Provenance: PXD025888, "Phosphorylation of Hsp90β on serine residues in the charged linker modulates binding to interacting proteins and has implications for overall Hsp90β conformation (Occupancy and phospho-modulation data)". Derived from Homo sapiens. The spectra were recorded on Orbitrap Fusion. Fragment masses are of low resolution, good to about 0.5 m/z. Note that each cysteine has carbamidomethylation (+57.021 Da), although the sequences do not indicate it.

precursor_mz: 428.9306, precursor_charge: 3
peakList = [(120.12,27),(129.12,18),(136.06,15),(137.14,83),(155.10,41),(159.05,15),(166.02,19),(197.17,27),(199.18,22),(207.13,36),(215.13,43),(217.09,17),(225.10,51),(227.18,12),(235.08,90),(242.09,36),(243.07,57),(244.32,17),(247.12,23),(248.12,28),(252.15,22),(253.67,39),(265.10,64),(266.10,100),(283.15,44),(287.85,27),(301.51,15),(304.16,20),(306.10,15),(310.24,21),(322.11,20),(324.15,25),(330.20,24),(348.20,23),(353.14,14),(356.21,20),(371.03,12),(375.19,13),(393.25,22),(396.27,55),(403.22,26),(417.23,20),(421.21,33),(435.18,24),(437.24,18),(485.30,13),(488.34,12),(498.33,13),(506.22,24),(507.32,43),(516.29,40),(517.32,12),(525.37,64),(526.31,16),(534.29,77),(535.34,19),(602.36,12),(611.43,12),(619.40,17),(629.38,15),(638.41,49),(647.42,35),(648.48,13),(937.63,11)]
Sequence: LPHSVLLEIQK(+8)
Posterior probability: 99%
Modified residues: a heavy SILAC label on K11
Chemical formula: C53[13C]6H101N13[15N]2O16
Precursor error: +0.5 ppm
Measured neutral mass: 1283.770 Da
Residues the ladder does not order: L1-H3
Fragment annotation: y(1)-H2O = 137.14, y(1) = 155.10, y(2)-H2O = 265.10, y(2) = 283.15, b(6)++ = 324.15, b(3)-H2O = 330.20, b(3) = 348.20, y(3) = 396.27, b(4) = 435.18, y(4) = 525.37, y(4) isotope = 526.31, b(5) = 534.29, b(5) isotope = 535.34, b(6)-H2O = 629.38, y(5) = 638.41, b(6) = 647.42, b(6) isotope = 648.48, y(8) = 937.63